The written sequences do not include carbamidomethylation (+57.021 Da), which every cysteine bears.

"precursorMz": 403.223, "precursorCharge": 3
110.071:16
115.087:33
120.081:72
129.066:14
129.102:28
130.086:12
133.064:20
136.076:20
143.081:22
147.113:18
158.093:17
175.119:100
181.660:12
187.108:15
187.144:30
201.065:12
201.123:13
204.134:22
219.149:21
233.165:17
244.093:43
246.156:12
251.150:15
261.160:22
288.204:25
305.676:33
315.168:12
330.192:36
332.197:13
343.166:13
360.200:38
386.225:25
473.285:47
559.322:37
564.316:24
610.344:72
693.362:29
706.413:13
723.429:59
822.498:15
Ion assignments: 175.119 is y1 +R; 360.200 is y3 +GQ; 473.285 is y4 +L; 610.344 is y5 +H; 305.676 is y5++; 723.429 is y6 +L; 822.498 is y7 +V; 143.081 is b2 +AA; 158.093 is y1-NH3; 115.087 is a2; 129.066 is int. AG; 244.093 is int. GAD; 251.150 is int. LH; 110.071 is H immonium
What it could be:
#1 AAGADVLHLGQR, high, 99%
PTMs: none; Formula: C51H86N18O16; Monoisotopic mass: 1206.6469 Da; Explained intensity: 48%; Backbone bonds with an ion: 7 of 11; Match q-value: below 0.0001; Order taken from the database: G3-D5, G10-Q11

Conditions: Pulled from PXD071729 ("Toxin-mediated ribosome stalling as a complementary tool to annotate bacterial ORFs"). The sample comes from Mycobacterium tuberculosis H37Rv. Proteins were cut into peptides with trypsin. Data were collected on Orbitrap Eclipse.